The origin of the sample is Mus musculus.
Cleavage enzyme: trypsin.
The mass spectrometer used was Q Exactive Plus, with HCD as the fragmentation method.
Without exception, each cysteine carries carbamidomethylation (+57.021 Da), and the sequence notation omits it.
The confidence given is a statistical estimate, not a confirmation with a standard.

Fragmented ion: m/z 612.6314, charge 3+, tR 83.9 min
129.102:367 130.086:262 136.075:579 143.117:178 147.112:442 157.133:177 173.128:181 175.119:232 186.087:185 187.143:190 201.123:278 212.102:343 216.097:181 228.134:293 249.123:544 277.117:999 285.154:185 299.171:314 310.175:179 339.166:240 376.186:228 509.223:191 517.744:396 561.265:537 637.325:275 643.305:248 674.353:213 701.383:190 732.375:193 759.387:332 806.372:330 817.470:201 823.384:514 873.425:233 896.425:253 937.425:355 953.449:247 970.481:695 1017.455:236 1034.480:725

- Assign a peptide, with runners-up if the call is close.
  FEVQGLQPNGEEM[+15.9949]TLK
Match probability: 99%

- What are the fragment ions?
  * 129.102 = y1-H2O
* 130.086 = y1-NH3
* 147.112 = y1
* 186.087 = internal QG
* 212.102 = internal PN
* 228.134 = internal VQ
* 249.123 = a2
* 277.117 = b2
* 285.154 = internal VQG
* 299.171 = internal QGL
* 376.186 = b3
* 517.744 = y9(2+)
* 561.265 = b5
* 637.325 = y5
* 674.353 = b6
* 759.387 = y7-CH4SO
* 823.384 = y7
* 873.425 = y8-CH4SO
* 937.425 = y8
* 970.481 = y9-CH4SO
* 1017.455 = y9-NH3
* 1034.480 = y9

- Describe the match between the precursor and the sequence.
  Theoretical m/z 612.6330; mass error -2.6 ppm.